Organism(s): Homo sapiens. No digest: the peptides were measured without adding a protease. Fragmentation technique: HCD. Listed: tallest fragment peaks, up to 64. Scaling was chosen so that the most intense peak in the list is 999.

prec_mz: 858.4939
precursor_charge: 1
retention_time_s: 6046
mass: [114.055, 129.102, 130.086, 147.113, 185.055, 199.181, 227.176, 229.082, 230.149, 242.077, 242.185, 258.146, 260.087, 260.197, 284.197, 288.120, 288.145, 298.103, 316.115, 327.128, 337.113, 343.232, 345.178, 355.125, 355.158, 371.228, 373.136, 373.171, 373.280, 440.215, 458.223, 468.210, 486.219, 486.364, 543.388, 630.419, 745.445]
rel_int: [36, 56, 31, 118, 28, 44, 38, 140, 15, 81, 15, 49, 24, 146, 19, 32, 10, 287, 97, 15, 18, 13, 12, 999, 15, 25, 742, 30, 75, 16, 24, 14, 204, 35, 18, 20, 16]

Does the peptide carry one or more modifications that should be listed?
Yes, this peptide has acetylation on the N-terminus.

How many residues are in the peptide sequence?
Its length is 8 residues.

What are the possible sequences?
[Acetyl]-ADSGLLLK (near certain, 99%)

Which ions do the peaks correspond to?
355.125 b4-H2O, 373.136 b4, 486.219 b5, 260.197 y2, 229.082 b2, 147.113 y1, 316.115 b3, 242.077 internal DSG-H2O, 373.280 y3, 129.102 y1-H2O, 258.146 internal SGL, 199.181 internal LL-CO, 227.176 internal LL, 114.055 b1, 486.364 y4, 288.120 a3, 373.171 internal DSGL, 371.228 internal SGLL, 260.087 internal DSG, 458.223 a5, 630.419 y6, 284.197 internal GLL, 543.388 y5, 745.445 y7, 242.185 y2-H2O, 468.210 b5-H2O

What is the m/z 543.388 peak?
The peak at m/z 543.388 belongs to y5, i.e. the last 5 residues (GLLLK), charge 1+.

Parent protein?
Polynucleotide 5'-hydroxyl-kinase NOL9 (NOL9, Q5SY16), residues 2 to 9.

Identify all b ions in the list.
b1, b2, b3, b4 and b5.